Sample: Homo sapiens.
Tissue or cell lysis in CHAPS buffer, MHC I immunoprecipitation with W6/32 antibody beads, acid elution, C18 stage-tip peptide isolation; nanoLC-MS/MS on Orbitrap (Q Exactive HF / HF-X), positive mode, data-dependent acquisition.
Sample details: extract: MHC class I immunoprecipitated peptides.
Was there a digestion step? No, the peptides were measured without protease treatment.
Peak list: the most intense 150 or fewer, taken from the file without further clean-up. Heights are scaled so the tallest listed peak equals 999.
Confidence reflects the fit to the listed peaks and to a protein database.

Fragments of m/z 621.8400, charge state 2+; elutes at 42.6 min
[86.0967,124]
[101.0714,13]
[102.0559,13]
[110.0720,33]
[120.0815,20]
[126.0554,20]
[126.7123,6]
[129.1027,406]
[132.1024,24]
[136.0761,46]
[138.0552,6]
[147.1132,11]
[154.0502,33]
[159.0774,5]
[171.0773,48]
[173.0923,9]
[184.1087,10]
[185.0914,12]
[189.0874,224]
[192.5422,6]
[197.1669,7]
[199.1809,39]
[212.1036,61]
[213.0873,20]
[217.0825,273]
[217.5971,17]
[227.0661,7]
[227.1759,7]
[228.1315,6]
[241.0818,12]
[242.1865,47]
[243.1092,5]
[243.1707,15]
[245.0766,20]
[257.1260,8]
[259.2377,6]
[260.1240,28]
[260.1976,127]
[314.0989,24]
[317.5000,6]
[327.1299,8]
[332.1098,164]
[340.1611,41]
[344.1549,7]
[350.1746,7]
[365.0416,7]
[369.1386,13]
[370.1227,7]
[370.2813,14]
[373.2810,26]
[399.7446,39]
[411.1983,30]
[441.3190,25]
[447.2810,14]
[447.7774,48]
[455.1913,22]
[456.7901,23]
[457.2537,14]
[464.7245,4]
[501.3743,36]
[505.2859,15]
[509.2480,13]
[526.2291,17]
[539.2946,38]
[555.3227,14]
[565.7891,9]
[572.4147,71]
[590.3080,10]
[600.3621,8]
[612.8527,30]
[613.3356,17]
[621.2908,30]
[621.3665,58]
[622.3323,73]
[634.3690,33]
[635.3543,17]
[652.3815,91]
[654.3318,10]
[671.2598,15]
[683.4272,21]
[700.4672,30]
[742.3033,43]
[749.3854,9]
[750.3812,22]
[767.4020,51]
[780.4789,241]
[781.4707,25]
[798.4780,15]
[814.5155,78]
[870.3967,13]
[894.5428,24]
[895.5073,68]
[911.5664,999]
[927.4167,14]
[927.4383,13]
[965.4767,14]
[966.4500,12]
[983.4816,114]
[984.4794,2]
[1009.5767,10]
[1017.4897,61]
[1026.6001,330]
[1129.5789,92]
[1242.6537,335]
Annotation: immonium L/I = 86.0967, immonium Q = 101.0714, immonium E = 102.0559, y1 = 132.1024, int. PN-CO = 184.1087, int. DP-CO = 185.0914, a2 = 189.0874, int. PN = 212.1036, int. DP = 213.0873, b2 = 217.0825, int. ED-H2O = 227.0661, y2-H2O = 242.1865, int. NQ = 243.1092, y2-NH3 = 243.1707, int. ED = 245.0766, y2 = 260.1976, b3-H2O = 314.0989, int. DPN = 327.1299, b3 = 332.1098, int. PNQ = 340.1611, int. KLK = 370.2813, y3 = 373.2810, int. PNQA = 411.1983, int. AKLK = 441.3190, y8-NH3 2+ = 447.7774, int. DPNQ = 455.1913, y4 = 501.3743, y9-NH3 2+ = 505.2859, int. PNQAK = 539.2946, y5 = 572.4147, int. PNQAKL = 652.3815, b6 = 671.2598, y6 = 700.4672, b7 = 742.3033, y7 = 814.5155, b8 = 870.3967, y8-NH3 = 894.5428, y8 = 911.5664, b9-H2O = 965.4767, b9-NH3 = 966.4500, b9 = 983.4816, b9 iso1 = 984.4794, y9-NH3 = 1009.5767, y9 = 1026.6001
Assignment: SEDPNQAKLKI
Reliability: 99%
Modified residues: none | Calculated monoisotopic mass: 1241.6616 Da | Precursor mass error: +3.1 ppm | Share of listed intensity explained: 60% | Backbone bonds with an ion: 9 of 10 | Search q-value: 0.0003 | Protein's organism: Homo sapiens | Residues whose order the peaks leave open: S1-E2